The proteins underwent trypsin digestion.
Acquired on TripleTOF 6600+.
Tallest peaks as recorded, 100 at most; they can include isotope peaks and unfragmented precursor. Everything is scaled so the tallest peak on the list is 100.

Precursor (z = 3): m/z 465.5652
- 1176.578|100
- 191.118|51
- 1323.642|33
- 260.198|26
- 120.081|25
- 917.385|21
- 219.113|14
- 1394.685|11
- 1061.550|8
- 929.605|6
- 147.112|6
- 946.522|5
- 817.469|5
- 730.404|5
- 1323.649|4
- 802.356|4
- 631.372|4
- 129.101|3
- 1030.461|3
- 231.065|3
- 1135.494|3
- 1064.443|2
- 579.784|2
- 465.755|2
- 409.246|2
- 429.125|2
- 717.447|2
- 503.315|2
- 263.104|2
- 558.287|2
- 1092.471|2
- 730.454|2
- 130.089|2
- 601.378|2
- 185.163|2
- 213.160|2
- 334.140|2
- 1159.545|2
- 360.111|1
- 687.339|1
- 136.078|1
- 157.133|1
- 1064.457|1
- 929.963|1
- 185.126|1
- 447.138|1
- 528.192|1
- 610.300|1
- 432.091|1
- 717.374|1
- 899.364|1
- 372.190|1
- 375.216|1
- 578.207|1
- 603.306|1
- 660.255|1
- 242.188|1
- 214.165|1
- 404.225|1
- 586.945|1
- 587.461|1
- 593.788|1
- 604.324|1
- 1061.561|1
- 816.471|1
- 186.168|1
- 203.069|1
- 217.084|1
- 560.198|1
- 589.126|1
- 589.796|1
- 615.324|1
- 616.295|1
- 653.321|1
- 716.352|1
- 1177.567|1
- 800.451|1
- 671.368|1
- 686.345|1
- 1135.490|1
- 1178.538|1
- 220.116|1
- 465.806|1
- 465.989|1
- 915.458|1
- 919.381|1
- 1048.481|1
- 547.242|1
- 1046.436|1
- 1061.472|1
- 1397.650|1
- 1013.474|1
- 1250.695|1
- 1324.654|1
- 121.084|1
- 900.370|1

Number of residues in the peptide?
Length: 12 residues.

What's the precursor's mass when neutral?
1393.674 Da, the result of (m/z minus 1.00728) times 3.

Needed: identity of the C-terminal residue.
Lysine, K.

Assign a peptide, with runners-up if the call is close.
AFDDESVQKDIK (prob. 0.99)

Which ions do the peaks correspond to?
147.112,y1
260.198,y2
503.315,y4
631.372,y5
730.454,y6
817.469,y7
409.246,y7 2+
946.522,y8
1061.550,y9
1176.578,y10
1323.642,y11
219.113,b2
334.140,b3
578.207,b5
1135.494,b10
129.101,y1-H2O
242.188,y2-H2O
800.451,y7-NH3
1159.545,y10-NH3
579.784,y10-H2O 2+
653.321,y11-H2O 2+
560.198,b5-H2O
191.118,a2
1394.685,parent
217.084,internal ES
263.104,internal FD
372.190,internal QKD
447.138,internal DDES
120.081,imm. F
121.084,imm. F 13C
220.116,b2 13C
1324.654,y11 13C

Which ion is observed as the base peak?
Ion: y10. m/z: 1176.578. Corresponds to the last 10 residues (DDESVQKDIK), charge 1+.